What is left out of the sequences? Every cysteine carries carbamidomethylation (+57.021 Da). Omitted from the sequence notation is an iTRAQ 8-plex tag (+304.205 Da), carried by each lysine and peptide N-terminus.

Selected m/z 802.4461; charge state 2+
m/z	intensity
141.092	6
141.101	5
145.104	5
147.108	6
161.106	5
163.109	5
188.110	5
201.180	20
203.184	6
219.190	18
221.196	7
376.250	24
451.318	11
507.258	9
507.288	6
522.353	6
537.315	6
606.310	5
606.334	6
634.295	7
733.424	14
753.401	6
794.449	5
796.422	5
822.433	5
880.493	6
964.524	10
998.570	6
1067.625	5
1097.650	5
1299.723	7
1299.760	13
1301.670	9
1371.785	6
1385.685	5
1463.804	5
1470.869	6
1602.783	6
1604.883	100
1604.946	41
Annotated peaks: {"998.570": "y6", "1097.650": "y7 +V", "507.258": "b2 +SD", "606.334": "b3 +V", "753.401": "b4 +F", "1371.785": "b7 +SVK", "1470.869": "b8 +V", "822.433": "b5-H2O"}
Best hit: SDVFSVKVD
Estimated probability: 90%
PTMs: only the fixed ones
Molecular formula: C58[13C]14H118N16[15N]2O22
Theoretical neutral mass: 1602.9078 Da
Mass error: -18.8 ppm
Share of listed intensity explained: 11%
Backbone bonds with an ion: 5 of 8
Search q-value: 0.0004
Neutral mass: 1602.878 Da
Residues whose order the peaks leave open: S1-D2, S5-K7

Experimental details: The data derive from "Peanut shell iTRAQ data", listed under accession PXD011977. Sampled organism(s): Arachis hypogaea. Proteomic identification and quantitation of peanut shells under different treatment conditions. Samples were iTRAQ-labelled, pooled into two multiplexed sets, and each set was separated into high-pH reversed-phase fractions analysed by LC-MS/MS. The sample: run type: fraction series; material: shell; extract: high-pH reversed-phase peptide fraction; itraq channels: mixed treatment conditions. Enzyme used for proteolysis: trypsin. Tandem mass spectra were obtained on TripleTOF 5600.